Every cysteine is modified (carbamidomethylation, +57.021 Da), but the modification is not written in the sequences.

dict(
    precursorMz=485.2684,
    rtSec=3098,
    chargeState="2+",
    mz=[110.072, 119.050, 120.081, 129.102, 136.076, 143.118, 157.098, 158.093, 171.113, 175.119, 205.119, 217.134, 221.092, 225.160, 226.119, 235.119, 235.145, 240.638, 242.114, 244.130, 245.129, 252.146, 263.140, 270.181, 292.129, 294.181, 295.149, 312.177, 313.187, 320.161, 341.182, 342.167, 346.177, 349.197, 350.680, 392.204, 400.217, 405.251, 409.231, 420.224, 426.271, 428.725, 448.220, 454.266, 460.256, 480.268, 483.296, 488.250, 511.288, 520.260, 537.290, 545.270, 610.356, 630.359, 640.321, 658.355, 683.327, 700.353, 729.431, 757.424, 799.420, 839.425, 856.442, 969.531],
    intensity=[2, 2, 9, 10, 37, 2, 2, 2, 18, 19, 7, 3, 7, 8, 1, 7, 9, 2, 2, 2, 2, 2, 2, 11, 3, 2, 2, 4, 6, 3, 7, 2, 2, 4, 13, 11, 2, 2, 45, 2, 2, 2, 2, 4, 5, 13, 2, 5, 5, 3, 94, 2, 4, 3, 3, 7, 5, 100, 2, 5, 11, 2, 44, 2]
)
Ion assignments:
y1 +R	175.119
y2 +H	312.177
y3 +P	409.231
y4 +A	480.268
y4++	240.638
y5 +G	537.290
y6 +Y	700.353
y6++	350.680
y7 +V	799.420
y7++	400.217
y8 +G	856.442
y8++	428.725
b2 +IG	171.113
b3 +V	270.181
b7	658.355
y1-NH3	158.093
y2-NH3	295.149
y3-NH3	392.204
y5-NH3	520.260
y6-NH3	683.327
y6-NH3++	342.167
a2	143.118
a7	630.359
precursor	969.531
internal GV-CO	129.102
internal GV	157.098
internal YG	221.092
internal GAP	226.119
internal PH	235.119
internal VY-CO	235.145
internal VY	263.140
internal YGA	292.129
internal GVY	320.161
imm. H	110.072
imm. Y	136.076
Top hit: IGVYGAPHR
Reliability: near certain, 99%
Modified residues: none
Elemental formula: C44H68N14O11
Explained intensity: 83%
Organism: Homo sapiens
Measured neutral mass: 968.522 Da
Order taken from the database: none

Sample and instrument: Sample from Homo sapiens. The fragments were produced by HCD.